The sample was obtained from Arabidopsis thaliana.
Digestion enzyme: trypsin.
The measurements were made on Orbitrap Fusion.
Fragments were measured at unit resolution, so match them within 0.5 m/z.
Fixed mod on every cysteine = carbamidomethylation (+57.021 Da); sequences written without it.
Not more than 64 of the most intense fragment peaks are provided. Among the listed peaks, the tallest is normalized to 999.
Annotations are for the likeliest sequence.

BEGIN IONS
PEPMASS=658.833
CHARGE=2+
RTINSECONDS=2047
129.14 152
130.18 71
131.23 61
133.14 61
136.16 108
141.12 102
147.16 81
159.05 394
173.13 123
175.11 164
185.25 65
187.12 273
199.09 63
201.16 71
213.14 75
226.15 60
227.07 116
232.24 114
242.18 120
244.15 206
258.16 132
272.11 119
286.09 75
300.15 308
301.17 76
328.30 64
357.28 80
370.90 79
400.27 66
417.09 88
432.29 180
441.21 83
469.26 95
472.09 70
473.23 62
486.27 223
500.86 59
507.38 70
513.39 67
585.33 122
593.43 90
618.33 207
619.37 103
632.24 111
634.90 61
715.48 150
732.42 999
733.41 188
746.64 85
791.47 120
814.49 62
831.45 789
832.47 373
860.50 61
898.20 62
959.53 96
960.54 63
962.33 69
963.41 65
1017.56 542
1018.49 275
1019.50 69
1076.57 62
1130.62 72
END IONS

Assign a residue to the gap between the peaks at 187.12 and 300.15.
The observed gap, 113.03, agrees with the residue mass of leucine or isoleucine (L/I), 113.08.

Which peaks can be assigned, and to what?
175.11 is y1 | 187.12 is b2 | 232.24 is y2 | 272.11 is a3 | 300.15 is b3 | 328.30 is y3-NH3 | 432.29 is y4 | 469.26 is b4-NH3 | 486.27 is b4 | 585.33 is b5 | 618.33 is y6 | 619.37 is y6 iso1 | 732.42 is y7 | 733.41 is y7 iso1 | 814.49 is y8-NH3 | 831.45 is y8 | 832.47 is y8 iso1 | 1017.56 is y9 | 1018.49 is y9 iso1 | 1130.62 is y10

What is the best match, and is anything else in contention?
1. GEIWVNGESIGR | 99%

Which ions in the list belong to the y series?
y1, y2, y4, y6, y7, y8, y9 and y10.

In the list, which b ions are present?
b2, b3, b4 and b5.

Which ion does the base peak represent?
Peak at m/z 732.42, assigned y7: the last 7 residues (NGESIGR), charge 1+.